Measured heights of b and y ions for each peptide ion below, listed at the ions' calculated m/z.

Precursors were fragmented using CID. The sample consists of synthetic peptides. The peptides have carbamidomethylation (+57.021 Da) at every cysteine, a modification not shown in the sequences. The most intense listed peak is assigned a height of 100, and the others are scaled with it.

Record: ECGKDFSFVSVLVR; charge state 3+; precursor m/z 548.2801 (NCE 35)
175.1190: 2 = y1
243.6736: 2 = y4++
274.1874: 13 = y2
287.1896: 6 = y5++
290.0805: 1 = b2
336.7238: 8 = y6++
387.2714: 37 = y3
410.2580: 3 = y7++
486.3398: 33 = y4
527.3082: 16 = y9++
535.7342: 23 = b9++
573.3719: 100 = y5
579.2502: 4 = b10++
628.7844: 4 = b11++
672.4403: 21 = y6
677.3799: 12 = y12++
685.3265: 6 = b12++
734.8607: 2 = b13++
819.5087: 3 = y7
824.3243: 2 = b7
971.3928: 5 = b8
1053.6091: 3 = y9
1070.4612: 1 = b9

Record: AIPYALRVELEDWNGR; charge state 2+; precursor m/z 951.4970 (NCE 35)
346.1833: 1 = y3
445.2445: 2 = b4
516.2817: 4 = b5
532.2626: 83 = y4
559.2673: 1 = y9++
629.3657: 2 = b6
637.3178: 1 = y10++
647.2896: 20 = y5
729.3784: 2 = y12++
776.3322: 4 = y6
785.4669: 8 = b7
859.4365: 22 = y14++
884.5353: 3 = b8
889.4163: 22 = y7
1013.5778: 21 = b9
1018.4589: 9 = y8
1117.5272: 16 = y9
1126.6619: 4 = b10
1255.7045: 20 = b11
1273.6284: 4 = y10
1370.7314: 100 = b12
1556.8108: 2 = b13
1670.8536: 1 = b14
1727.8751: 3 = b15

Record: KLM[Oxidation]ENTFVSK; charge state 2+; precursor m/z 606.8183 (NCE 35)
234.1448: 70 = y2
242.1863: 12 = b2
333.2133: 25 = y3
367.1811: 3 = b6++
389.2217: 7 = b3
440.7153: 3 = b7++
480.2816: 13 = y4
486.2288: 8 = y8++
518.2643: 15 = b4
533.7655: 10 = b9++
542.7708: 33 = y9++
581.3293: 17 = y5
695.3723: 32 = y6
733.3549: 15 = b6
824.4149: 33 = y7
880.4233: 35 = b7
971.4503: 60 = y8
979.4918: 100 = b8
1066.5238: 33 = b9
1084.5343: 78 = y9

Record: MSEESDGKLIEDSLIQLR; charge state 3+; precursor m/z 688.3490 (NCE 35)
219.0798: 2 = b2
288.2030: 8 = y2
348.1224: 2 = b3
416.2616: 35 = y3
422.7480: 1 = y7++
477.1650: 7 = b4
487.2693: 4 = y8++
489.2159: 4 = b9++
529.3456: 100 = y4
543.8113: 3 = y9++
545.7579: 11 = b10++
564.1970: 3 = b5
600.3533: 3 = y10++
610.2792: 17 = b11++
642.4297: 21 = y5
664.4008: 5 = y11++
667.7927: 25 = b12++
679.2239: 22 = b6
692.9116: 4 = y12++
711.3087: 27 = b13++
729.4617: 16 = y6
736.2454: 4 = b7
750.4250: 18 = y13++
767.8507: 49 = b14++
793.9410: 37 = y14++
824.3928: 27 = b15++
844.4887: 21 = y7
858.4623: 28 = y15++
864.3404: 5 = b8
888.4220: 19 = b16++
922.9836: 48 = y16++
944.9641: 13 = b17++
966.4996: 45 = y17++
973.5313: 23 = y8
977.4244: 11 = b9
1086.6154: 1 = y9
1090.5085: 10 = b10
1219.5511: 3 = b11
1421.6101: 2 = b13
1534.6941: 1 = b14

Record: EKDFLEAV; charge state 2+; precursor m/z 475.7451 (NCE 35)
189.1234: 100 = y2
318.1660: 51 = y3
373.1718: 8 = b3
381.6871: 3 = b6++
411.2238: 3 = y7++
417.2056: 40 = b7++
431.2500: 22 = y4
520.2402: 5 = b4
578.3184: 3 = y5
633.3243: 17 = b5
693.3454: 17 = y6
762.3668: 36 = b6
833.4039: 43 = b7

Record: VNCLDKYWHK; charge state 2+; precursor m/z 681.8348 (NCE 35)
214.1186: 15 = b2
284.1717: 25 = y2
374.1493: 40 = b3
438.7218: 10 = y6++
447.2129: 5 = b7++
470.2510: 40 = y3
487.2333: 30 = b4
495.2638: 10 = y7++
540.2526: 10 = b8++
575.2791: 90 = y8++
602.2603: 60 = b5
608.7820: 95 = b9++
632.3006: 85 = y9++
633.3143: 70 = y4
730.3552: 25 = b6
761.4093: 100 = y5
876.4363: 65 = y6
893.4186: 50 = b7
989.5203: 45 = y7
1079.4979: 85 = b8
1149.5510: 25 = y8
1216.5568: 65 = b9

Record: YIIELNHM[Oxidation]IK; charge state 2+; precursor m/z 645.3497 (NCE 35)
260.1969: 3 = y2
277.1547: 27 = b2
386.2127: 2 = y6++
390.2387: 24 = b3
407.2323: 10 = y3
450.7340: 6 = y7++
507.2761: 100 = y8++
519.2813: 16 = b4
544.2912: 17 = y4
563.8181: 13 = y9++
632.3654: 5 = b5
658.3341: 22 = y5
746.4083: 3 = b6
771.4182: 33 = y6
883.4672: 14 = b7
900.4608: 52 = y7
1013.5448: 63 = y8
1030.5027: 6 = b8
1143.5867: 13 = b9

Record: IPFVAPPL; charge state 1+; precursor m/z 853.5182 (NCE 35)
326.2074: 100 = y3
358.2125: 2 = b3
397.2445: 11 = y4
457.2809: 10 = b4
496.3130: 1 = y5
528.3181: 92 = b5
625.3708: 16 = b6
643.3813: 2 = y6
722.4236: 2 = b7
740.4341: 4 = y7

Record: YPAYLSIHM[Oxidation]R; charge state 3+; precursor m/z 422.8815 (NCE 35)
230.1103: 2 = y3++
261.1234: 8 = b2
322.1544: 2 = y2
330.1683: 2 = y5++
332.1605: 4 = b3
386.7104: 8 = y6++
459.2133: 8 = y3
468.2420: 13 = y7++
473.2451: 2 = b8++
495.2238: 2 = b4
503.7606: 81 = y8++
552.2869: 100 = y9++
659.3293: 5 = y5

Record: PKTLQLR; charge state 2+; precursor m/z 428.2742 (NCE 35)
175.1190: 9 = y1
226.1550: 41 = b2
265.1765: 3 = y4++
288.2030: 6 = y2
327.2027: 6 = b3
341.2183: 2 = b6++
379.7478: 15 = y6++
416.2616: 11 = y3
440.2867: 2 = b4
529.3456: 19 = y4
568.3453: 4 = b5
630.3933: 100 = y5
681.4294: 8 = b6
758.4883: 5 = y6

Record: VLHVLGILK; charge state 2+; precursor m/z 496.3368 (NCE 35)
213.1598: 2 = b2
260.1969: 2 = y2
350.2187: 13 = b3
390.2605: 100 = y7++
430.3024: 5 = y4
446.8026: 13 = y8++
449.2871: 4 = b4
543.3865: 9 = y5
562.3712: 3 = b5
619.3926: 1 = b6
642.4549: 15 = y6
732.4767: 4 = b7
779.5138: 15 = y7
845.5607: 3 = b8

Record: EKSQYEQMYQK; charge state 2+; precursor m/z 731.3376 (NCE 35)
258.1448: 14 = b2
275.1714: 10 = y2
438.2347: 29 = y3
569.2752: 24 = y4
636.2988: 10 = b5
658.2848: 5 = b10++
666.8163: 38 = y10++
697.3338: 33 = y5
765.3414: 5 = b6
826.3763: 43 = y6
893.4000: 5 = b7
989.4397: 62 = y7
1024.4404: 10 = b8
1117.4983: 19 = y8
1187.5038: 14 = b9
1204.5303: 100 = y9
1315.5624: 14 = b10